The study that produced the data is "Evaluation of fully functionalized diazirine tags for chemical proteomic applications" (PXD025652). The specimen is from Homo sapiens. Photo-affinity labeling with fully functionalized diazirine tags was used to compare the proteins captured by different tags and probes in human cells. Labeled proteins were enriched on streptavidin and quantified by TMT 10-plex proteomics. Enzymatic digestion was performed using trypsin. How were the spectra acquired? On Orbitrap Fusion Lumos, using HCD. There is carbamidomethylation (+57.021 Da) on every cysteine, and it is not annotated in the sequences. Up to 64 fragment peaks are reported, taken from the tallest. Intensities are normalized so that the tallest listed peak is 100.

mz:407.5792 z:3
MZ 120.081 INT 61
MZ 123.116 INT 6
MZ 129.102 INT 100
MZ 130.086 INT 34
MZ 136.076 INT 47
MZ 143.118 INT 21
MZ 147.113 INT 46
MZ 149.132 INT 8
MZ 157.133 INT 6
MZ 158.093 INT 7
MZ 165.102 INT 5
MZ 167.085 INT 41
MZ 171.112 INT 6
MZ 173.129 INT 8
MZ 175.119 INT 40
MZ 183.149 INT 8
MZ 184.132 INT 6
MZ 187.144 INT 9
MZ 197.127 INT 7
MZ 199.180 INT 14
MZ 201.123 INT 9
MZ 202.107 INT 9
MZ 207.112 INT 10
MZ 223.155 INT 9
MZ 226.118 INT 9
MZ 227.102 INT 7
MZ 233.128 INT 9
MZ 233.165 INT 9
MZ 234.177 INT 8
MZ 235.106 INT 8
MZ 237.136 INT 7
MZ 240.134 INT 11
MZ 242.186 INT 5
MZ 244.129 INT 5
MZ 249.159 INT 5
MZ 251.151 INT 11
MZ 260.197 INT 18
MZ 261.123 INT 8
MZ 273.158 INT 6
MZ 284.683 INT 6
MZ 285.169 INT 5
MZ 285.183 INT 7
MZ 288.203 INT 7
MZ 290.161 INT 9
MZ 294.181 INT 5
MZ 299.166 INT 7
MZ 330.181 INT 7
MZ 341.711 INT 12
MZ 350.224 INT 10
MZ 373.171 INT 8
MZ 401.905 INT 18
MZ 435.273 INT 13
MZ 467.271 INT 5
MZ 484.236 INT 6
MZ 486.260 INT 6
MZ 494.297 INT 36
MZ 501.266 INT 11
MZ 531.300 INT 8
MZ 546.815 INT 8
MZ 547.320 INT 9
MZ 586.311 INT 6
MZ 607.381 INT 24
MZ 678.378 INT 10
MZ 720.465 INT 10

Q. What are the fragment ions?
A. y(1) +K 147.113, y(2) +L 260.197, y(4) +SF 494.297, y(5) +L 607.381, y(6) +L 720.465, y(9)^2 +DEK 546.815, b(2) +KD 244.129, b(3) +E 373.171, b(4) +K 501.266, y(1)-H2O 129.102, y(1)-NH3 130.086, y(2)-H2O 242.186, b(2)-H2O 226.118, b(2)-NH3 227.102, b(4)-NH3 484.236, b(5)-NH3^2 299.166, p-NH3^3 401.905, imm. F 120.081, y(9)^2 isotope 547.320

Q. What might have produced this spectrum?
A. KDEKLLSFLK
Estimated confidence: 99%
Competing matches: -

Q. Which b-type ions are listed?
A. b2, b3 and b4.

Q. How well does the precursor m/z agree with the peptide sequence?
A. The calculated value is m/z 407.5798, and the resulting error is -1.5 ppm.

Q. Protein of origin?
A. NADH dehydrogenase [ubiquinone] 1 alpha subcomplex assembly factor 4 (NDUFAF4, Q9P032), residues 57 to 66.

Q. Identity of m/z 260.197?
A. Ion: y(2). m/z: 260.197. Corresponds to the last 2 residues (LK), charge 1+.